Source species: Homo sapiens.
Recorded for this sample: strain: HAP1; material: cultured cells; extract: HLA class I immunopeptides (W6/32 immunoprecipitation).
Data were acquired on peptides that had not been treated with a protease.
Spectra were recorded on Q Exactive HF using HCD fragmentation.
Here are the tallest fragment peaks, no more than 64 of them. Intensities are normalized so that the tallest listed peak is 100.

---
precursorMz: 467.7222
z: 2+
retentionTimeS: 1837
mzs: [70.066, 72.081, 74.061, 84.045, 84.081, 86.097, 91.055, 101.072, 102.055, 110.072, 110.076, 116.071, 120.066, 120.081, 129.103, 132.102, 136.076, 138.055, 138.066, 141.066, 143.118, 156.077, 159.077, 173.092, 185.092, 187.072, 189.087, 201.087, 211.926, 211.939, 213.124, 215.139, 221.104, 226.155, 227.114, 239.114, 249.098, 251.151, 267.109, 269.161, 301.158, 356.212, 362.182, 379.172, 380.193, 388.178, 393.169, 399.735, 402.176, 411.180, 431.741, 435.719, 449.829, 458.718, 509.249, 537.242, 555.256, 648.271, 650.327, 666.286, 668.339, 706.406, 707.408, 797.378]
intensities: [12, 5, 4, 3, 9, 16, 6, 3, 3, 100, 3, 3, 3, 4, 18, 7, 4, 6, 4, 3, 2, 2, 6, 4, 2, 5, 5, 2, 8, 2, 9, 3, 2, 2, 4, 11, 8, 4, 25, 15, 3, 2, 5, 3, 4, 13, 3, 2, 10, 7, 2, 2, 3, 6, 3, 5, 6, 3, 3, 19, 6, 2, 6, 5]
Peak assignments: 84.045 = imm E-H2O | 86.097 = imm L/I | 102.055 = imm E | 110.072 = imm H | 132.102 = y1 | 239.114 = a2 | 249.098 = b2-H2O | 251.151 = y2-H2O | 267.109 = b2 | 269.161 = y2 | 362.182 = b3-H2O | 380.193 = b3 | 393.169 = b7-H2O++ | 402.176 = b7++ | 458.718 = parent-H2O++ | 537.242 = y5-H2O | 555.256 = y5 | 648.271 = b6-H2O | 650.327 = y6-H2O | 666.286 = b6 | 668.339 = y6 | 797.378 = y7
Best match: HEINGDHL
Confidence: very high, 99%
Precursor mass error: -0.6 ppm
Matched intensity: 58%
Bonds covered: 5 of 7
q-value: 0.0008
Protein match: Glypican-4 (GPC4, O75487)
Location: 50-57
Organism: Homo sapiens
Residues whose order the peaks leave open: N4-D6